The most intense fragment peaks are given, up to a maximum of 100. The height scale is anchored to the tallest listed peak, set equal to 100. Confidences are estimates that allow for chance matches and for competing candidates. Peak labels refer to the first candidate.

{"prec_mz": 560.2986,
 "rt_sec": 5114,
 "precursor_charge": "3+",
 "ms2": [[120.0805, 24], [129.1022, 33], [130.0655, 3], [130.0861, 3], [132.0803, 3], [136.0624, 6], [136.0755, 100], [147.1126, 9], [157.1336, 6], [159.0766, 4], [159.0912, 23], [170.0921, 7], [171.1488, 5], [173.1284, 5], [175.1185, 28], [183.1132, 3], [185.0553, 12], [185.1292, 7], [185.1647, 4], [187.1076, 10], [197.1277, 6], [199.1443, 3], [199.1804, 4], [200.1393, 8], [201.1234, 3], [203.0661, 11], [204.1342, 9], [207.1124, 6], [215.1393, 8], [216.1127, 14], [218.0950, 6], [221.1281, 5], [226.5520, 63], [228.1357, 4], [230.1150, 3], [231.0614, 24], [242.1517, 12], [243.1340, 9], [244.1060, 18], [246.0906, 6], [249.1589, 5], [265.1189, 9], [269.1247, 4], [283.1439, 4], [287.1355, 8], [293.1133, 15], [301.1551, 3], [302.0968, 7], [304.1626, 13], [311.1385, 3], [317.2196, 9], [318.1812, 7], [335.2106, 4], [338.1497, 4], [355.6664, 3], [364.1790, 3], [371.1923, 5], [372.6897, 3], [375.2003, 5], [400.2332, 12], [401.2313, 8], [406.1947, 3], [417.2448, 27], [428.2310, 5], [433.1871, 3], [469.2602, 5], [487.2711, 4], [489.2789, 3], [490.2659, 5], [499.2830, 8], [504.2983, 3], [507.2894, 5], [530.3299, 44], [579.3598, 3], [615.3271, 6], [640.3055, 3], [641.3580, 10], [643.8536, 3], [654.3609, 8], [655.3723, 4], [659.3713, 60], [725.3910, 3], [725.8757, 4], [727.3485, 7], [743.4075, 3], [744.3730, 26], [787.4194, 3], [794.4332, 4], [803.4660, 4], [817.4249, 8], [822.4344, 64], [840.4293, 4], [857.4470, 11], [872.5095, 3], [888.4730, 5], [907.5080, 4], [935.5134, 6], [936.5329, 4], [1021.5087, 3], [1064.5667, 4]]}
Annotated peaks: 175.1185 y1 +R; 304.1626 y2 +E; 417.2448 y3 +I; 530.3299 y4 +L; 659.3713 y5 +E; 822.4344 y6 +Y; 935.5134 y7 +L; 1064.5667 y8 +E; 246.0906 b2 +NM; 487.2711 b4 +KL; 615.3271 b5 +Q; 744.3730 b6 +E; 372.6897 b6 2+; 857.4470 b7 +L; 287.1355 y2-NH3; 641.3580 y5-H2O; 469.2602 b4-H2O; 727.3485 b6-NH3; 364.1790 b6-NH3 2+; 840.4293 b7-NH3; 218.0950 a2; 215.1393 int(EL-CO); 242.1517 int(LQ); 243.1340 int(EL); 265.1189 int(YE-CO); 293.1133 int(YE); 371.1923 int(LQE); 406.1947 int(ELY); 136.0755 Imm-Y
Candidates, best first:
- NMKLQELYELIER	99%
PTMs: none; Monoisotopic mass: 1677.8760 Da; Mass error: -1.2 ppm; Bond coverage: 10 of 12; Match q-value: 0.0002; Protein: Dipeptidyl aminopeptidase/acylaminoacyl peptidase (Ferpe_1527, H9UDK2); Location: 376-388; Organism: Fervidobacterium pennivorans

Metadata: Derived from Fervidobacterium pennivorans DSM 9078. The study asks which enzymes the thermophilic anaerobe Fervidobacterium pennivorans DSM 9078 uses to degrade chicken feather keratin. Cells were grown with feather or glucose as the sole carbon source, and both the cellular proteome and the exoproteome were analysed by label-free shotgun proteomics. Conditions of this sample: strain: DSM 9078; genome: CP003260. For digestion, trypsin was used. Mass spectrometer: Orbitrap Exploris 480.